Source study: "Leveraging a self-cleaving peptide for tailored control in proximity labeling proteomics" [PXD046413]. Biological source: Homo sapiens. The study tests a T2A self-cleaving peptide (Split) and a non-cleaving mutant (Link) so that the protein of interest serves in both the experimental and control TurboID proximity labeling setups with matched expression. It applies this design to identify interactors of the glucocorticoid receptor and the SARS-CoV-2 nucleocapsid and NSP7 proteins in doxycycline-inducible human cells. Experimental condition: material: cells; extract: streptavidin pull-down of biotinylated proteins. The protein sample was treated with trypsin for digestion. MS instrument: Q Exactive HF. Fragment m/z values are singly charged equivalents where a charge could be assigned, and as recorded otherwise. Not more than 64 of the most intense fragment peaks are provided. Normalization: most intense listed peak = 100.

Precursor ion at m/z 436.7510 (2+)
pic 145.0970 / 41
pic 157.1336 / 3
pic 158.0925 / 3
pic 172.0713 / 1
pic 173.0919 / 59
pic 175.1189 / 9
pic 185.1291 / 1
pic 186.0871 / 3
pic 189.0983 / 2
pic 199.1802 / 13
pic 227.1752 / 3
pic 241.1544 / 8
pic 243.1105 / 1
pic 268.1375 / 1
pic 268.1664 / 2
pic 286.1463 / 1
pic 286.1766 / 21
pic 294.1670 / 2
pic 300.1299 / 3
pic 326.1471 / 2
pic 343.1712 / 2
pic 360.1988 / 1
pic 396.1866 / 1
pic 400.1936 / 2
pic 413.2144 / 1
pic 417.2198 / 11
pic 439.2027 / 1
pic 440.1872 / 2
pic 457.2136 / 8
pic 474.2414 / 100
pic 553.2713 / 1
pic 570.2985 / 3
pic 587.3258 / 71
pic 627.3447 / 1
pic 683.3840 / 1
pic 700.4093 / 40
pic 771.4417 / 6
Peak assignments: 175.1189 y(1) +R, 360.1988 y(3) +GQ, 417.2198 y(4) +G, 474.2414 y(5) +G, 587.3258 y(6) +L, 294.1670 y(6) 2+, 700.4093 y(7) +L, 771.4417 y(8) +A, 173.0919 b(2) +TA, 286.1766 b(3) +L, 158.0925 y(1)-NH3, 343.1712 y(3)-NH3, 400.1936 y(4)-NH3, 457.2136 y(5)-NH3, 570.2985 y(6)-NH3, 683.3840 y(7)-NH3, 268.1664 b(3)-H2O, 145.0970 a(2), 157.1336 internal AL-CO, 172.0713 internal GGG, 185.1291 internal AL, 186.0871 internal GQ, 199.1802 internal LL-CO, 227.1752 internal LL, 243.1105 internal GGQ, 300.1299 internal GGGQ
Ranked matches:
  TALLGGGQR - 0.99
Chemical formula: C36H65N13O12 | Mass error: -0.1 ppm | Backbone bonds with an ion: 7 of 8 | Source protein: Propionyl-CoA carboxylase beta chain, mitochondrial (PCCB, P05166) | Location: 45-53 | Taxon: Homo sapiens